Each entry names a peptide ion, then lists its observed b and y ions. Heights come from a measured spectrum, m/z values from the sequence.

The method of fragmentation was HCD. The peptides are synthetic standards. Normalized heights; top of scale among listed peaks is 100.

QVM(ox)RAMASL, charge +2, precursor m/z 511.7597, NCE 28
  132.102  48 <y1>
  219.134  100 <y2>
  228.134  8 <b2>
  290.171  10 <y3>
  301.658  6 <b5^2+>
  367.178  11 <b6^2+>
  402.696  14 <b7^2+>
  421.212  3 <y4>
  446.212  21 <b8^2+>
  531.271  2 <b4>
  602.308  11 <b5>
  648.350  10 <y6>
  733.348  30 <b6>
  795.385  44 <y7>
  804.385  51 <b7>
  891.418  23 <b8>
  894.454  8 <y8>

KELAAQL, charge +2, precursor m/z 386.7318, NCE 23
  132.102  61 <y1>
  257.155  8 <b5^2+>
  258.145  5 <b2>
  260.160  8 <y2>
  321.184  12 <b6^2+>
  331.198  2 <y3>
  371.229  12 <b3>
  402.235  1 <y4>
  442.266  41 <b4>
  513.303  100 <b5>
  641.362  78 <b6>

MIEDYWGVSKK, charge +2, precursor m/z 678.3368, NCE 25
  147.113  9 <y1>
  245.132  47 <b2>
  275.208  3 <y2>
  362.240  16 <y3>
  374.174  11 <b3>
  461.308  2 <y4>
  489.201  14 <b4>
  491.753  1 <y8^2+>
  518.330  20 <y5>
  556.275  32 <y9^2+>
  612.817  27 <y10^2+>
  652.265  7 <b5>
  704.409  22 <y6>
  838.344  2 <b6>
  867.472  21 <y7>
  895.365  2 <b7>
  982.499  30 <y8>
  994.434  5 <b8>
  1081.466  1 <b9>
  1111.542  100 <y9>
  1224.626  9 <y10>